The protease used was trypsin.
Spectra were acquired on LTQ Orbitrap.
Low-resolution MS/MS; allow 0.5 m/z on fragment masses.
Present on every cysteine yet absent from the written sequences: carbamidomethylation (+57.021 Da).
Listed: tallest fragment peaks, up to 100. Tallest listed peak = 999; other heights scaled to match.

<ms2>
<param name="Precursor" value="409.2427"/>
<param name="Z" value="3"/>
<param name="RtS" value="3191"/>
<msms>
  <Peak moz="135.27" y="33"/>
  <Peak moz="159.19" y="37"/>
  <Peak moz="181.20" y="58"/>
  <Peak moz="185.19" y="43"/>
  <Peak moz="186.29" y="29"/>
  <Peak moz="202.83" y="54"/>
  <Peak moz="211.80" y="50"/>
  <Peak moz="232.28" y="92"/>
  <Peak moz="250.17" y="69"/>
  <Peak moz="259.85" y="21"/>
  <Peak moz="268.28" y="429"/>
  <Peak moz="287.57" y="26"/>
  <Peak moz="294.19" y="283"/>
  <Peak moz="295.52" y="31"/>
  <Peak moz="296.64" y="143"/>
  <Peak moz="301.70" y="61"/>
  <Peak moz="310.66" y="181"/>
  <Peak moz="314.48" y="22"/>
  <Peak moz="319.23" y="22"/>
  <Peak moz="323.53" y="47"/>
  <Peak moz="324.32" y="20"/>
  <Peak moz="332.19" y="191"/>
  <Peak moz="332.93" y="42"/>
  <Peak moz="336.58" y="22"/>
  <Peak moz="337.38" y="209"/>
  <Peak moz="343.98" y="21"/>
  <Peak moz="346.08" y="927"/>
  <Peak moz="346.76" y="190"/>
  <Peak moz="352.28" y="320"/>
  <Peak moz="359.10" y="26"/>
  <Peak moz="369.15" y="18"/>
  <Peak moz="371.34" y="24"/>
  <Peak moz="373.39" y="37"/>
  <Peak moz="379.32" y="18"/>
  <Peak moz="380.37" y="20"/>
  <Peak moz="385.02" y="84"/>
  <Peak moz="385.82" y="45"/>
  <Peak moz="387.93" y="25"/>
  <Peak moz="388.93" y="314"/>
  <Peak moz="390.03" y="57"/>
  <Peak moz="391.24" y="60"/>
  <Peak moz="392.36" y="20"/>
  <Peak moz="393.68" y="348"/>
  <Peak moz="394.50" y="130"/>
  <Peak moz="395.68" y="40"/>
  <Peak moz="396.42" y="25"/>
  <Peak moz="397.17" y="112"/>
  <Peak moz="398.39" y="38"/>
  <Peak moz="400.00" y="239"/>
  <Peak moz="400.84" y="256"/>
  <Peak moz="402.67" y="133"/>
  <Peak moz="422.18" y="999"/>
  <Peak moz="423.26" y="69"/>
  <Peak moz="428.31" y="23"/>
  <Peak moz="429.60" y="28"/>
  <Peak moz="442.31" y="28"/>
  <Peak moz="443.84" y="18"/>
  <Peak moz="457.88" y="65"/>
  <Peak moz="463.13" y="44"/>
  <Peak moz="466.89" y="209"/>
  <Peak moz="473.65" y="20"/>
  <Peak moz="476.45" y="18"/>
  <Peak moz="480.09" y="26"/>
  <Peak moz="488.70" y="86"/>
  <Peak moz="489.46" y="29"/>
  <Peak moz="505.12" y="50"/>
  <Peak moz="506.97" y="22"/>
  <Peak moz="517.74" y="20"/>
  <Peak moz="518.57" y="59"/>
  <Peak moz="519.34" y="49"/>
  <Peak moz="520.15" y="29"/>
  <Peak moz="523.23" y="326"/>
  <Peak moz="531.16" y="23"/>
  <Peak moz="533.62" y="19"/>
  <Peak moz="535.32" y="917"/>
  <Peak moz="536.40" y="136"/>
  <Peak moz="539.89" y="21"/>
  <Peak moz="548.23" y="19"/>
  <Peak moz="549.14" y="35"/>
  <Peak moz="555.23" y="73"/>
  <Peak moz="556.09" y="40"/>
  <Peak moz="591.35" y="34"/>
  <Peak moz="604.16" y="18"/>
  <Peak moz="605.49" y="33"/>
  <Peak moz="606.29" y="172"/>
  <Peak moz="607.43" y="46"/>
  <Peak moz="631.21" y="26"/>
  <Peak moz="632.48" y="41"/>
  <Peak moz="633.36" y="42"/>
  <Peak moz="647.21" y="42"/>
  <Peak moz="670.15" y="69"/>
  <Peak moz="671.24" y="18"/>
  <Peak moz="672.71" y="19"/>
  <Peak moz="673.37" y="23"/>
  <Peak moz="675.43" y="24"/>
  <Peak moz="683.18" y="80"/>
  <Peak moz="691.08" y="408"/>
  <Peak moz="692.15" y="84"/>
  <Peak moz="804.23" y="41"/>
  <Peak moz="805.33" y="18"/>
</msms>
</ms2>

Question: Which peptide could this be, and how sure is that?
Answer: {"DK[Label:13C(6)]WSPALQIR[Label:13C(6)]": "very strong, 99%"}

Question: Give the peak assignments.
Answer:
294.19 y2
422.18 y3
535.32 y4
268.28 y4²⁺
606.29 y5
352.28 y6²⁺
488.70 y8²⁺
250.17 b2
310.66 b5²⁺
346.08 b6²⁺
402.67 b7²⁺
466.89 b8²⁺
393.68 b7-H2O²⁺
523.23 b4 or b9²⁺
423.26 y3 iso1
536.40 y4 iso1
607.43 y5 iso1

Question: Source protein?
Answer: Ubiquitin-conjugating enzyme E2 N (Ube2n, P61089), residues 93 to 102.

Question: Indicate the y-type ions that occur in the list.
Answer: y2, y3, y4, y5, y6 and y8.

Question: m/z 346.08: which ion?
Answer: The peak at m/z 346.08 comes from b6²⁺, that is, the first 6 residues (DKWSPA), charge 2+.